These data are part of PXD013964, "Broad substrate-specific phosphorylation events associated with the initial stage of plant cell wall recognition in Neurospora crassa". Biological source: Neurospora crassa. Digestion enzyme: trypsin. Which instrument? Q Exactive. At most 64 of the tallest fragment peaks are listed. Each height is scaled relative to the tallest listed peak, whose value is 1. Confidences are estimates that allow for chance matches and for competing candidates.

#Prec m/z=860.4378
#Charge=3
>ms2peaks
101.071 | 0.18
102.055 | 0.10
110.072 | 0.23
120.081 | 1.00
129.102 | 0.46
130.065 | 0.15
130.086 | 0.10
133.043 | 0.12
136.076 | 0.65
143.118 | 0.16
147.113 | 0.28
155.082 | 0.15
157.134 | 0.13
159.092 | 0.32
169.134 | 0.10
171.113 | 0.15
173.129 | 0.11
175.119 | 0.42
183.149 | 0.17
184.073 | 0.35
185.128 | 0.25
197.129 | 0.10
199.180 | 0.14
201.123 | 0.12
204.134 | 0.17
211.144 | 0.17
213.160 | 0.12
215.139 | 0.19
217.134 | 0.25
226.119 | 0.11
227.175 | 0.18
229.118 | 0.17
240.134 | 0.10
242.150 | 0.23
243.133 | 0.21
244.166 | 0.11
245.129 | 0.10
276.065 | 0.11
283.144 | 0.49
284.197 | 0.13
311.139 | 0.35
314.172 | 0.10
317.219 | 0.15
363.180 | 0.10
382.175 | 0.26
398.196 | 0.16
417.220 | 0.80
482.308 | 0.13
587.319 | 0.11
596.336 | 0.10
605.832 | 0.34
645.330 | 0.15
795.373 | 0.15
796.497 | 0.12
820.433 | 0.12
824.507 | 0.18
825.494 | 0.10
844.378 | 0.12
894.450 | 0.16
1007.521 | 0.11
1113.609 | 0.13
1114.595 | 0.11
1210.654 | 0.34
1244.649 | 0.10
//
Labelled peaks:
m/z 147.11: y1 +K
m/z 204.13: y2 +G
m/z 317.22: y3 +I
m/z 1113.61: y11
m/z 1210.65: y12 +P
m/z 605.83: y12^2
m/z 311.14: b2 +FY
m/z 382.18: b3 +A
m/z 129.10: y1-18
m/z 130.09: y1-17
m/z 283.14: a2
m/z 314.17: ALE internal
m/z 102.06: immonium E
m/z 110.07: immonium H
m/z 120.08: immonium F
m/z 133.04: immonium C(cam)
m/z 136.08: immonium Y
Peptide: FYALELIDC(+57.02)PFPPSGYGHVVIGK
Confidence: 90%
PTMs: carbamidomethylation on C9 | Calculated monoisotopic mass: 2578.2930 Da | Precursor mass error: -0.6 ppm | Explained intensity: 40% | Protein: Squalene monooxygenase (NCU08280, Q7S8B3) | Position in protein: 247-269 | Residues whose order the peaks leave open: F1-Y2, L4-F11, P13-V20